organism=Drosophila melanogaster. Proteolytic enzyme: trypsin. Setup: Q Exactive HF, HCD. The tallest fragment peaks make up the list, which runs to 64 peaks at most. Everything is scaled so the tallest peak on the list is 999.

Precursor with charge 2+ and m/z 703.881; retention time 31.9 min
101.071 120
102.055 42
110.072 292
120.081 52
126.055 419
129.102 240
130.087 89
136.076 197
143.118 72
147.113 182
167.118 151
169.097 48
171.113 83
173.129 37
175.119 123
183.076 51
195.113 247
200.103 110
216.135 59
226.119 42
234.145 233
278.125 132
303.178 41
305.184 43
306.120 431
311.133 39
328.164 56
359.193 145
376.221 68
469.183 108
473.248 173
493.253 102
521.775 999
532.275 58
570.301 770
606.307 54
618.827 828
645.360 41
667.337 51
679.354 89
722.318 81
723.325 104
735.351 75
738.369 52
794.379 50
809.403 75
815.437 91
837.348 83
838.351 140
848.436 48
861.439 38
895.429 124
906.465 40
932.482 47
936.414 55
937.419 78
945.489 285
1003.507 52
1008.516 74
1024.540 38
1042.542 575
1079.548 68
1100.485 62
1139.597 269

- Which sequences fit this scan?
  VAPPPPLETEAASK 99%

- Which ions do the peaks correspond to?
  y1 147.11; y2 234.15; y3 305.18; y4 376.22; y6 606.31; y7 735.35; y8 848.44; y9 945.49; y9^2 473.25; y10 1042.54; y10^2 521.78; y11 1139.60; y11^2 570.30; y12^2 618.83; b2 171.11; y1-H2O 129.10; y1-NH3 130.09; y2-H2O 216.14; y4-NH3 359.19; y10-H2O 1024.54; a2 143.12; PP-CO internal 167.12; AP internal 169.10; PP internal 195.11; imm. E 102.06

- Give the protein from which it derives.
  LD23647p (Dmel\CG5787, Q9VK59), residues 653 to 666.

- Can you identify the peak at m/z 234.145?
  For m/z 234.145, the assignment is y2: the last 2 residues (SK), charge 1+.